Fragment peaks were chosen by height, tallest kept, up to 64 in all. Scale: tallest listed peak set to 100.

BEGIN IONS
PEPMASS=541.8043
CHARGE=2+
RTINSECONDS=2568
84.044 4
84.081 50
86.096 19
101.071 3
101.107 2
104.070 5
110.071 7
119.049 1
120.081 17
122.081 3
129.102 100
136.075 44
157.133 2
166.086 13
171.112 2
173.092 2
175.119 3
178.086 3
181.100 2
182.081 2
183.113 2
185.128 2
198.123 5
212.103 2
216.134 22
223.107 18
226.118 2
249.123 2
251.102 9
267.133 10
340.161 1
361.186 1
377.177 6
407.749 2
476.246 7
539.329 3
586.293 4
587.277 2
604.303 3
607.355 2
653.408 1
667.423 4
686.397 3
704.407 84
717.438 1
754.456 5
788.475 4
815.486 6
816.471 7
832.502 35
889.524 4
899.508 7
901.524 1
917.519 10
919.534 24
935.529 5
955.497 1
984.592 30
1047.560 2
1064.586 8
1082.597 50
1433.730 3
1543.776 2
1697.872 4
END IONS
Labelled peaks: 704.41 -> y6 | 1082.60 -> precursor | 84.08 -> imm. K-17 | 136.08 -> imm. Y | 832.50 -> y7 | 919.53 -> y8 | 216.13 -> internal SK | 86.10 -> imm. L/I | 223.11 -> a2 | 120.08 -> imm. F | 166.09 -> y1 | 917.52 -> b8 | 267.13 -> y2 | 251.10 -> b2 | 899.51 -> b8-18 | 816.47 -> b7 | 476.25 -> b4 | 198.12 -> internal SK-18 | 889.52 -> a8 | 788.48 -> a7 | 686.40 -> y6-18 | 539.33 -> internal PRLAT | 407.75 -> y7-18^2+ | 249.12 -> y2-18 | 607.36 -> y5 | 101.11 -> imm. K | 185.13 -> internal LA | 157.13 -> internal LA-28 | 173.09 -> internal AT | 361.19 -> b3-18 | 901.52 -> y8-18
Putative peptide: YSKPRLATF - very strong
Chemical formula: C51H79N13O13
Calculated monoisotopic mass: 1081.5920 Da
Mass error: +1.9 ppm
Backbone bonds with an ion: 6 of 8
Stretches of unproven order: R5-A7

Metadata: Organisms in this study: Homo sapiens and Human immunodeficiency virus 1. Conditions of this sample: strain: CD4.221-C*12:02; material: B lymphoblastoid cells; treatment: HIV-1 NL4-3 infection; genotype: virus wild type; time: 3 days post infection; extract: HLA class I peptides (W6/32 immunoprecipitation); fraction: odd fraction pool. Protease treatment was omitted before the peptides were measured. Acquisition instrument: Q Exactive HF.